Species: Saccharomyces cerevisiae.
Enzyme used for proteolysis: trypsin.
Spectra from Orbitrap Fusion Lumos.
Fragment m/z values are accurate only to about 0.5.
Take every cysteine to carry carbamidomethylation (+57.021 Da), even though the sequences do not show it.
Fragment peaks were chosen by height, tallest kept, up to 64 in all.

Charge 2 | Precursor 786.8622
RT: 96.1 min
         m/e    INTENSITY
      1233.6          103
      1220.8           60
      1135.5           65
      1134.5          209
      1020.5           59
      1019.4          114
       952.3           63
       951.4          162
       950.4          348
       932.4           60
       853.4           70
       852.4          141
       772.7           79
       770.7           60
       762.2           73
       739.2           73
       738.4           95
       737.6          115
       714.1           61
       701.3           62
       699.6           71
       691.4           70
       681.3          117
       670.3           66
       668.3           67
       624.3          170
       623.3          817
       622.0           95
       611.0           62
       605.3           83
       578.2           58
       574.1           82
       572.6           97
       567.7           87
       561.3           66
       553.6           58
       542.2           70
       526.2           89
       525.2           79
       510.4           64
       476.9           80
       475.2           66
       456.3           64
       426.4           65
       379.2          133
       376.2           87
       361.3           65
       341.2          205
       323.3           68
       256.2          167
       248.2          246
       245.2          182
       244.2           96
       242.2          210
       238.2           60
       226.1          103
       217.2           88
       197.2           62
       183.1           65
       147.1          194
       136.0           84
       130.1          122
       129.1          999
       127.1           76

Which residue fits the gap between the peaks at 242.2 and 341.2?
The gap amounts to 99.0; the matching residue is valine (V) at residue mass 99.1.

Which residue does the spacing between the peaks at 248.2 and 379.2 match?
The step is 131.0; methionine (M) has residue mass 131.0 and matches it.

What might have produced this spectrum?
IKVDS(+79.97)PDDPFMTK
Assignment confidence: confident
Other candidates: none found

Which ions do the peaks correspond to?
129.1: y(1)-18; 147.1: y(1); 242.2: b(2); 248.2: y(2); 323.3: b(3)-18; 341.2: b(3); 379.2: y(3); 456.3: b(4); 510.4: y(9)-98^2; 525.2: b(5)-98; 526.2: y(4); 567.7: y(10)-98^2; 605.3: y(5)-18 or b(5)-18; 623.3: y(5) or b(5); 681.3: y(12)-98^2; 738.4: y(6); 852.4: b(8)-98; 950.4: y(8); 951.4: y(8) 13C; 1019.4: y(9)-98; 1020.5: y(9)-98 13C; 1134.5: y(10)-98; 1135.5: y(10)-98 13C; 1233.6: y(11)-98

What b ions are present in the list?
b2, b3 and b4.

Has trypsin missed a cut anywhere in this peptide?
1 missed, following K2.

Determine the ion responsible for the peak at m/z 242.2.
What appears at m/z 242.2 is b(2), namely the first 2 residues (IK), charge 1+.

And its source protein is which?
Mediator of RNA polymerase II transcription subunit 15 (GAL11, P19659), residues 1030 to 1042.